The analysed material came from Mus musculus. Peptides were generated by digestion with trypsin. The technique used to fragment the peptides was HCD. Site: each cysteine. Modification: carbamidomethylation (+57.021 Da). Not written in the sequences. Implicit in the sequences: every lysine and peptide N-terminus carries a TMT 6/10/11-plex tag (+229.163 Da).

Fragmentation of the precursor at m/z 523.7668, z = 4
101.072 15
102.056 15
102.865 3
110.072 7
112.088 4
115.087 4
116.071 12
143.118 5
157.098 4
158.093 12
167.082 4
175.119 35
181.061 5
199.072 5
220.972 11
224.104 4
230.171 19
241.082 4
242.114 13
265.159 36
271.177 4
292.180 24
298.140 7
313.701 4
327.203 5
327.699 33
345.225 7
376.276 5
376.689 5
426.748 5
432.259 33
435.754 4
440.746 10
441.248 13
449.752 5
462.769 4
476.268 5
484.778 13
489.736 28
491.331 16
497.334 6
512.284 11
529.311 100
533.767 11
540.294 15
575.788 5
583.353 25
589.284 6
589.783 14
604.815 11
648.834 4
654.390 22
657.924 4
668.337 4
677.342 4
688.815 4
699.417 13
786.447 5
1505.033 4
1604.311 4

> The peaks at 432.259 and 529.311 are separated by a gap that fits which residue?
The residue mass of proline (P) is 97.053, which matches the gap of 97.052.

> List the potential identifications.
RNT[+79.9663]APEAQESGLPSGLR
Estimated confidence: confident

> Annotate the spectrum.
101.072	imm(Q)
102.056	imm(E)
112.088	imm(R-NH3)
158.093	y(1)-NH3
175.119	y(1)
224.104	int PSG-H2O
230.171	cleaved tag
242.114	int PSG
265.159	y(5) 2+
271.177	y(2)-NH3
292.180	b(3)-H3PO4 2+
298.140	int APE
327.699	b(4)-H3PO4 2+
345.225	y(3)
376.689	b(4) 2+
432.259	y(4)
440.746	b(6)-H3PO4 2+
476.268	b(7)-H3PO4 2+
489.736	b(6) 2+
512.284	y(5)-NH3
529.311	y(5)
540.294	b(8)-H3PO4 2+
583.353	b(3)-H3PO4
589.284	b(8) 2+
604.815	b(9)-H3PO4 2+
654.390	b(4)-H3PO4
688.815	b(10)-NH3 2+
699.417	y(7)
786.447	y(8)

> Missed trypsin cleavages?
1 found, after R1.

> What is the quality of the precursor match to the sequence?
m/z calculated: 523.7651. Resulting error: +3.2 ppm.